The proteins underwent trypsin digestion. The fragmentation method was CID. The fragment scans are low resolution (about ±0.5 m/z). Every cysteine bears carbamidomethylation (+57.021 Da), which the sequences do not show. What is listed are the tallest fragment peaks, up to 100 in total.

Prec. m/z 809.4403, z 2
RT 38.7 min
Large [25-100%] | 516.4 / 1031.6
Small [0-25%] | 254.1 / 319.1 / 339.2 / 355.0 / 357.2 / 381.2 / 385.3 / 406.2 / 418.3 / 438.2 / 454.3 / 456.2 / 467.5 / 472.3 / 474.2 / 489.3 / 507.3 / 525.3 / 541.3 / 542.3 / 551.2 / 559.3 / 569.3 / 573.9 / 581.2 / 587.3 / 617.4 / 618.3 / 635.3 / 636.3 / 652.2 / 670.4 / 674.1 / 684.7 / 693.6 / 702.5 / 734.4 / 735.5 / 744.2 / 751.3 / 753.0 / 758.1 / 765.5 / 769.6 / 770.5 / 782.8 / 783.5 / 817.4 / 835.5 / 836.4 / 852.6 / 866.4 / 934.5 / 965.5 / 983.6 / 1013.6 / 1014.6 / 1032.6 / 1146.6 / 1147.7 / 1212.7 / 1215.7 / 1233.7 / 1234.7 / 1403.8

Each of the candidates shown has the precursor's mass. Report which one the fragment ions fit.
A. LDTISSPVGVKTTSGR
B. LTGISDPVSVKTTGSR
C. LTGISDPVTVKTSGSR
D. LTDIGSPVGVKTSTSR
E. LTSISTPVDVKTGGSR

C, namely LTGISDPVTVKTSGSR.

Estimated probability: 99%
What each peak is: 319.1 y3, 406.2 y4, 507.3 y5, 635.3 y6, 734.4 y7, 835.5 y8, 934.5 y9, 1031.6 y10, 516.4 y10 2+, 1146.6 y11, 573.9 y11 2+, 1233.7 y12, 674.1 y13 2+, 1403.8 y14, 702.5 y14 2+, 753.0 y15 2+, 587.3 b6, 783.5 b8, 983.6 b10, 1212.7 b12, 1013.6 y10-H2O, 254.1 b3-H2O, 569.3 b6-H2O, 765.5 b8-H2O, 965.5 b10-H2O, 357.2 a4, 617.4 y12 2+ or y6-H2O, 636.3 y6 isotope, 735.5 y7 isotope, 836.4 y8 isotope, 1032.6 y10 isotope, 1147.7 y11 isotope, 1234.7 y12 isotope